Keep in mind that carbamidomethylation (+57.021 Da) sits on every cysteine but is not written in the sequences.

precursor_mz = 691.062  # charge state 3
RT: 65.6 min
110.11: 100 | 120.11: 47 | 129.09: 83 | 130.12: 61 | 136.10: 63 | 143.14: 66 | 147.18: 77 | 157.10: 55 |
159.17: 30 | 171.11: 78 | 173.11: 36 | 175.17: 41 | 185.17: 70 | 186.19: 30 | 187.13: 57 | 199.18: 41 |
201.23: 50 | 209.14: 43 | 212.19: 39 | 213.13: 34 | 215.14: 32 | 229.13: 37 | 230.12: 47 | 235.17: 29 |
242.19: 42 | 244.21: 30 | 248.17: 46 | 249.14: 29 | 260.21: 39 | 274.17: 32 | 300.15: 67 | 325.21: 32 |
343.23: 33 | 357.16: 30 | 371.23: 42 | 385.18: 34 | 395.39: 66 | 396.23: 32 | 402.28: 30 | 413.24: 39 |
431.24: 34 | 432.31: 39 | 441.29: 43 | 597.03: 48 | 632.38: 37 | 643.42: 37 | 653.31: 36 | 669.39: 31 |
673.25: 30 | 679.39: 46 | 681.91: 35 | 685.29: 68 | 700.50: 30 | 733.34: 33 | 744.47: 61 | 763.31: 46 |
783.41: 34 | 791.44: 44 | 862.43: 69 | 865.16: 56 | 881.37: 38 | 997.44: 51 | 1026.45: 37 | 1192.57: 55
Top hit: QTLSLQHAPTLHTLQAALK
Probability: 0.99
Also possible: none in contention
PTMs: none
Calculated mass: 2070.1586 Da
Explained intensity: 26%
Bond coverage: 10 of 18
Residues whose order the peaks leave open: Q1-T2, S4-H7, P9-L11, L14-Q15
Peak labels:
110.11: 100 = H immonium | 120.11: 47 = ? | 129.09: 83 = ? | 130.12: 61 = ? | 136.10: 63 = ? | 143.14: 66 = ? | 147.18: 77 = y1 | 157.10: 55 = ? |
159.17: 30 = ? | 171.11: 78 = ? | 173.11: 36 = ? | 175.17: 41 = ? | 185.17: 70 = ? | 186.19: 30 = ? | 187.13: 57 = ? | 199.18: 41 = ? |
201.23: 50 = ? | 209.14: 43 = ? | 212.19: 39 = ? | 213.13: 34 = ? | 215.14: 32 = ? | 229.13: 37 = ? | 230.12: 47 = b2 | 235.17: 29 = ? |
242.19: 42 = y2-H2O | 244.21: 30 = ? | 248.17: 46 = ? | 249.14: 29 = ? | 260.21: 39 = y2 | 274.17: 32 = ? | 300.15: 67 = ? | 325.21: 32 = ? |
343.23: 33 = b3 | 357.16: 30 = ? | 371.23: 42 = ? | 385.18: 34 = ? | 395.39: 66 = ? | 396.23: 32 = ? | 402.28: 30 = y4 | 413.24: 39 = ? |
431.24: 34 = ? | 432.31: 39 = ? | 441.29: 43 = ? | 597.03: 48 = y11++ | 632.38: 37 = y12++ | 643.42: 37 = y6 | 653.31: 36 = ? | 669.39: 31 = ? |
673.25: 30 = ? | 679.39: 46 = ? | 681.91: 35 = ? | 685.29: 68 = parent-H2O+++ | 700.50: 30 = ? | 733.34: 33 = ? | 744.47: 61 = y7 | 763.31: 46 = ? |
783.41: 34 = ? | 791.44: 44 = ? | 862.43: 69 = ? | 865.16: 56 = y16++ | 881.37: 38 = y8 | 997.44: 51 = ? | 1026.45: 37 = ? | 1192.57: 55 = y11

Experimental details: Origin (species): Salmonella phage SPN3US. The protein sample was treated with trypsin for digestion. The instrument in this experiment was Orbitrap Fusion Lumos. Expect fragment mass errors of up to 0.5 m/z.